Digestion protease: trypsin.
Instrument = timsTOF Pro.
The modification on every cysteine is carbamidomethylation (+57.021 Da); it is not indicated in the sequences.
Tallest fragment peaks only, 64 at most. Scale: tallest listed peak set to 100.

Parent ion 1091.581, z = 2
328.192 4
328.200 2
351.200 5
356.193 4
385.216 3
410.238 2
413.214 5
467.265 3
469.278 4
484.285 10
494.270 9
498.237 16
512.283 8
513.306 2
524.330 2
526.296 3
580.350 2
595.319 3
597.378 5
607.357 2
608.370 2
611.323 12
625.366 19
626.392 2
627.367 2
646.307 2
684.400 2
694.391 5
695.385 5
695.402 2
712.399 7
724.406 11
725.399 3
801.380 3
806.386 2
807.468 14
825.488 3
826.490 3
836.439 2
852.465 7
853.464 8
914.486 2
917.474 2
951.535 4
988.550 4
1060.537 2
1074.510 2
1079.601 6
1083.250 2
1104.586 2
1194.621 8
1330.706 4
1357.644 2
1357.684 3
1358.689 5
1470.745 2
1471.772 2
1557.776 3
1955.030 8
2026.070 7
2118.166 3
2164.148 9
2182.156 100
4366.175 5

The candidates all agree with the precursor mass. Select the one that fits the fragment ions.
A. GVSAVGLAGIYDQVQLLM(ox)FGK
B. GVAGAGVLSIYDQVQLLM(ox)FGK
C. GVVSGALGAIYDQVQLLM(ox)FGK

Selected: B, GVAGAGVLSIYDQVQLLM(ox)FGK.

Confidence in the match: 0.99
Marked peaks:
  2182.156 p
  625.366 b8
  498.237 y4
  807.468 b10-H2O
  611.323 y5
  724.406 y6
  484.285 a7
  494.270 b7-H2O
  512.283 b7
  1194.621 y10
  1955.030 y18
  712.399 b9
  2026.070 y19
  852.465 y7
  1079.601 y9
  351.200 y3
  694.391 b9-H2O
  413.214 b6
  1358.689 y11 13C
  988.550 b11
  951.535 y8
  356.193 b5
  1330.706 b14
  469.278 QVQL internal
  1357.684 y11
  825.488 b10
  328.200 a5
  684.400 a9
  607.357 b8-H2O